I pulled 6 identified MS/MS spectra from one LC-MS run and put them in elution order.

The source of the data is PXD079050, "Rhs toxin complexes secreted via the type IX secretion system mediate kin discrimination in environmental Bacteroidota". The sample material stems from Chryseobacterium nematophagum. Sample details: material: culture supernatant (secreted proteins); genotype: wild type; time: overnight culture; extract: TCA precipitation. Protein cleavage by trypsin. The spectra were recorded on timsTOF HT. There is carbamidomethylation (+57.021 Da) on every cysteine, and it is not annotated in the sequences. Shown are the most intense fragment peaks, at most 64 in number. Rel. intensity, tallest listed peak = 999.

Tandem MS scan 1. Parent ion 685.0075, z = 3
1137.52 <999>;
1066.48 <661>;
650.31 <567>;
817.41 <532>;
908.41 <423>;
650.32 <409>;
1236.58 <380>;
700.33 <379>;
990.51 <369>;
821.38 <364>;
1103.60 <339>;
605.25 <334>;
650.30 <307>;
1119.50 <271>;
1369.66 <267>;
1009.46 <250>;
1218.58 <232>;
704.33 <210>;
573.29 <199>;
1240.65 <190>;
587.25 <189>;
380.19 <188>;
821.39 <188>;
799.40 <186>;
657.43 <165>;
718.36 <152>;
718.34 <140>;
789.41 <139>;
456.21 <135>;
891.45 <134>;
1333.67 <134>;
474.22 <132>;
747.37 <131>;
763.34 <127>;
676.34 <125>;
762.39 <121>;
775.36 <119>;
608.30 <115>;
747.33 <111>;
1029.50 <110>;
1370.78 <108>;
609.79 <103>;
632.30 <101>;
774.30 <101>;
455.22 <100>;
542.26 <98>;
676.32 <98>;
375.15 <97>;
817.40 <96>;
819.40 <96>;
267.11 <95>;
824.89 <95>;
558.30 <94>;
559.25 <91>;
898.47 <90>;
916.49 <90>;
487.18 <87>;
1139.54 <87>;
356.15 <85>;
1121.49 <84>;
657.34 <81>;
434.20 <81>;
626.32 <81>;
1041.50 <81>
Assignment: VIMSGTEVVAGTSGNPNYEK
Confidence: good, 90%
Mods: none; Elemental formula: C87H141N23O32S; Theoretical neutral mass: 2051.9834 Da; Precursor error: +8.4 ppm; Neutral mass: 2052.001 Da; Residues the ladder does not order: V1-E7, G14-N15, P16-K20
Ions assigned: {"y_5": 650.31, "y_7": 821.38, "y_8": 908.41, "y_9": 1009.46, "y_10": 1066.48, "y_11": 1137.52, "y_12": 1236.58, "b_7": 718.34, "b_8": 817.41, "y_5-H2O": 632.30, "y_6-NH3": 747.33, "y_11-H2O": 1119.50, "y_12-H2O": 1218.58, "y_12-H2O++": 609.79, "b_7-H2O": 700.33, "b_8-H2O": 799.40, "b_9-H2O": 898.47, "a_8": 789.41, "internal-SGNP": 356.15, "internal-SGTE": 375.15}
Likely also present: EHLVEATNTEVK, 2+, precursor 685.35. Ions: b_2 267.11, b_3 380.19, y_8 891.45, y_9 990.51, y_10 1103.60, y_11 1240.65

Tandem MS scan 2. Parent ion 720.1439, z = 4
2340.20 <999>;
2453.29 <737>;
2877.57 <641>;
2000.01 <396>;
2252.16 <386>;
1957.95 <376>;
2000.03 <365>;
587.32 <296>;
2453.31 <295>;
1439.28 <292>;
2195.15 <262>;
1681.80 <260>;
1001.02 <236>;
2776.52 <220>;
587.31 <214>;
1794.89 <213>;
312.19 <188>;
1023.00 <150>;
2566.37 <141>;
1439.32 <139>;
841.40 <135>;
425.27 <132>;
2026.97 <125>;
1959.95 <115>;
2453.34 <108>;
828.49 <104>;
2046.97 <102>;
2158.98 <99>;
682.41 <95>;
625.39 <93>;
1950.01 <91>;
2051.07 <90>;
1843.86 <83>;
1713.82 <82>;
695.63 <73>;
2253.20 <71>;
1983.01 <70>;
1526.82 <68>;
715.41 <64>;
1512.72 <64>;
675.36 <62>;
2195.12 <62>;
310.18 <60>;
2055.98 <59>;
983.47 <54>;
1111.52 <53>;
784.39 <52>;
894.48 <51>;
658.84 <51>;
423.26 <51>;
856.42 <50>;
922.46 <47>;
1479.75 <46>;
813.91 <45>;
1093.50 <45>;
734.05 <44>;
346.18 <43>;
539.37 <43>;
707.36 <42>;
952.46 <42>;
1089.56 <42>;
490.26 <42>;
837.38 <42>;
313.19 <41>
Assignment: TPLIISGPVPQGDRQEFDVLKPSIDR
Confidence: good, 90%
Mods: none; Elemental formula: C128H209N35O40; Theoretical neutral mass: 2876.5396 Da; Precursor error: +2.4 ppm; Source protein: Protein translocase subunit SecA (secA, A0A3M7TCD5); Protein positions: 313-338; Neutral mass: 2876.546 Da; Residues the ladder does not order: P2-L3, P8-V9, P10-V19, S23-R26
Ions assigned: {"y_4": 490.26, "y_5": 587.31, "y_6": 715.41, "y_7": 828.49, "y_17": 2000.03, "y_20": 2253.20, "y_21": 2340.20, "y_22": 2453.29, "y_23": 2566.37, "y_25": 2776.52, "b_3": 312.19, "b_4": 425.27, "b_6": 625.39, "b_7": 682.41, "y_17-NH3": 1983.01, "y_19-H2O++": 1089.56, "precursor++": 1439.28, "precursor": 2877.57, "internal-KPS": 313.19}

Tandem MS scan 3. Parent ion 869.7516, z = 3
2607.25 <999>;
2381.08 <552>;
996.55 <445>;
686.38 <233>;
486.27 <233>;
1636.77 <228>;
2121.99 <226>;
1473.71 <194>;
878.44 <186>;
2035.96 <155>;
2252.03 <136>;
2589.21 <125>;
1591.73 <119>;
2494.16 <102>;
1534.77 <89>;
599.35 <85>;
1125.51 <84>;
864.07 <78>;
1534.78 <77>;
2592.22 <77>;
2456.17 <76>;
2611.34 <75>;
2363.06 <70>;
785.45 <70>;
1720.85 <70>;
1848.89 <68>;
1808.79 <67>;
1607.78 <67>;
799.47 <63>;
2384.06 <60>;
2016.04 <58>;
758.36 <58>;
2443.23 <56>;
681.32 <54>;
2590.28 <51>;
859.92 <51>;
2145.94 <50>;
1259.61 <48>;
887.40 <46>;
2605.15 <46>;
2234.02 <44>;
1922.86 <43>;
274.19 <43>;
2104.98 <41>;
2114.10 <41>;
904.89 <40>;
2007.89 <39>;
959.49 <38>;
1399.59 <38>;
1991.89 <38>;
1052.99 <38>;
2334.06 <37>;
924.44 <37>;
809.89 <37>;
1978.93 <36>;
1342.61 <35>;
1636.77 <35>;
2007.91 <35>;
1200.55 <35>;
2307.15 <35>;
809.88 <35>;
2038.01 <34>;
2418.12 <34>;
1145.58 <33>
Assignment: ILEESGEEWKFNEGCLSIPDVR
Confidence: firm, 99%
Mods: only the fixed ones; Elemental formula: C114H175N29O39S; Theoretical neutral mass: 2606.2323 Da; Precursor error: +0.3 ppm; Source protein: Peptide deformylase (def, A0A3M7LC50); Protein positions: 90-111; Neutral mass: 2606.233 Da; Residues the ladder does not order: E4-S5, K10-F11, N12-E13, P19-D20, V21-R22
Ions assigned: {"y_2": 274.19, "y_4": 486.27, "y_5": 599.35, "y_6": 686.38, "y_7": 799.47, "y_8": 959.49, "y_11": 1259.61, "y_13": 1534.77, "y_14": 1720.85, "y_16": 1978.93, "y_17": 2035.96, "y_19": 2252.03, "y_20": 2381.08, "y_21": 2494.16, "b_7": 758.36, "b_8": 887.40, "b_13": 1591.73, "b_15": 1808.79, "b_15++": 904.89, "b_18": 2121.99, "b_20": 2334.06, "y_19-H2O": 2234.02, "y_20-H2O": 2363.06, "b_18-NH3++": 1052.99, "precursor-NH3+++": 864.07, "precursor": 2607.25}

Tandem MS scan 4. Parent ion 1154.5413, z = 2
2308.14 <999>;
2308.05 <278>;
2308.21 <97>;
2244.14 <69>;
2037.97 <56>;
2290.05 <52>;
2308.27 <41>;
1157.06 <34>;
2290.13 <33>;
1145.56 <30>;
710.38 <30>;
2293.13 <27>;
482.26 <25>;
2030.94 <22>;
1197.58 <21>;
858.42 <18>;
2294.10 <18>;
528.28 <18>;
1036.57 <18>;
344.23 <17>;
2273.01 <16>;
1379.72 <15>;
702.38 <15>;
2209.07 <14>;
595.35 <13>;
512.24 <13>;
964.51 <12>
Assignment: NYTQDFCSNAALNVDLTSFK
Confidence: good, 90%
Mods: only the fixed ones; Elemental formula: C100H150N26O35S; Theoretical neutral mass: 2307.0478 Da; Precursor error: +8.8 ppm; Source protein: Gliding motility-associated C-terminal domain-containing protein (D1632_12900, A0A3M7L6Z6); Protein positions: 329-348; Neutral mass: 2307.068 Da; Residues the ladder does not order: N1-Y2, T3-C7, S8-A11, L12-V14, T17-K20
Ions assigned: {"y_4": 482.26, "y_5": 595.35, "y_6": 710.38, "y_9": 1036.57, "y_13": 1379.72, "y_18": 2030.94, "precursor": 2308.05}

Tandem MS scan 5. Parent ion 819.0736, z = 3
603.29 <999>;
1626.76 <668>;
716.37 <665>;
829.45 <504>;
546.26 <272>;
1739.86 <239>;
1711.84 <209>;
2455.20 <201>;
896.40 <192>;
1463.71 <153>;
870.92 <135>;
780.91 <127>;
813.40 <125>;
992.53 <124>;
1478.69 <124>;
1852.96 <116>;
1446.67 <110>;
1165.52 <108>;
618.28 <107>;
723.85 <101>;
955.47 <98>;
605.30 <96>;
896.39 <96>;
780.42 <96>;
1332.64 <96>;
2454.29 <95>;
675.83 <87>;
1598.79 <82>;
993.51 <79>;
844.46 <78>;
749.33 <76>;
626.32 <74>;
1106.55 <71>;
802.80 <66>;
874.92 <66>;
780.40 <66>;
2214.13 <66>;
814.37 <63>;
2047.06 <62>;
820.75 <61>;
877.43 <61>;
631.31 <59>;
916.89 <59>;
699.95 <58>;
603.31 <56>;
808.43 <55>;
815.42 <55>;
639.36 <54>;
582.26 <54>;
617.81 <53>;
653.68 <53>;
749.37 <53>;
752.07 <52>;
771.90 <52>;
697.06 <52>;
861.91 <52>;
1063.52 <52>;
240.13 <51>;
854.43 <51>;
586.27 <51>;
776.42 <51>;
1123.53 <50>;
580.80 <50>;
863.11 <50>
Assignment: MKDPNYFPATIANYILGGGGEAR
Confidence: good, 90%
Mods: none; Elemental formula: C110H167N29O33S; Theoretical neutral mass: 2454.2002 Da; Precursor error: -0.5 ppm; Neutral mass: 2454.199 Da; Residues the ladder does not order: M1-N5, P8-T10, I11-A12, G18-R23
Ions assigned: {"y_6": 546.26, "y_7": 603.29, "y_8": 716.37, "y_9": 829.45, "y_10": 992.53, "y_11": 1106.55, "y_16++": 780.42, "b_5": 586.27, "b_6": 749.33, "b_7": 896.40, "b_10": 1165.52, "b_13": 1463.71, "b_14": 1626.76, "b_15": 1739.86, "b_16": 1852.96, "b_17++": 955.47, "y_12-NH3++": 580.80, "y_16-NH3++": 771.90, "b_11-NH3++": 631.31, "b_12-NH3": 1332.64, "b_13-NH3": 1446.67, "b_13-NH3++": 723.85, "b_15-NH3++": 861.91, "precursor-NH3+++": 813.40}

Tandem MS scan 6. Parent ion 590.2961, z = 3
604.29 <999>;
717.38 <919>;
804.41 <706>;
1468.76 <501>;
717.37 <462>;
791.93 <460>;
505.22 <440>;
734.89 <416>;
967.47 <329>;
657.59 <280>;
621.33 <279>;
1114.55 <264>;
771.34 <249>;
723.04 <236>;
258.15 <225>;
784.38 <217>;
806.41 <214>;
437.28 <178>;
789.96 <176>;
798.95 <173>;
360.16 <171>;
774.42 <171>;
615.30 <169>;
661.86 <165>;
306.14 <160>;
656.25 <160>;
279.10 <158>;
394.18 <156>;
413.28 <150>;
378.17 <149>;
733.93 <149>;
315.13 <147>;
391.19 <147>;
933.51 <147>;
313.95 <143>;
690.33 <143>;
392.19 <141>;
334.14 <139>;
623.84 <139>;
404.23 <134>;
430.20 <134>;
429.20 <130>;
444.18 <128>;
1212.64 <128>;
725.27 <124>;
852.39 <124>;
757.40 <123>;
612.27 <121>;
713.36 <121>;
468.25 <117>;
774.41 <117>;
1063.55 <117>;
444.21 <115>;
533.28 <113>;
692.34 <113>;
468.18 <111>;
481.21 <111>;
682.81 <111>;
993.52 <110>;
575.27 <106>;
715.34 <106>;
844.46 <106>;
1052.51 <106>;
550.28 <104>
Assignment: ALGVGADAFYSLVDNEK
Confidence: good, 90%
Mods: none; Elemental formula: C79H121N19O27; Theoretical neutral mass: 1767.8679 Da; Precursor error: -0.8 ppm; Source protein: T9SS C-terminal target domain-containing protein (D1632_04965, A0A3M7LFJ5); Protein positions: 624-640; Neutral mass: 1767.866 Da; Residues the ladder does not order: A1-A8, D14-K17
Ions assigned: {"y_4": 505.22, "y_5": 604.29, "y_6": 717.38, "y_7": 804.41, "y_8": 967.47, "y_9": 1114.55, "b_11": 1052.51, "y_2-H2O": 258.15, "y_15-NH3++": 784.38, "internal-DAF": 334.14}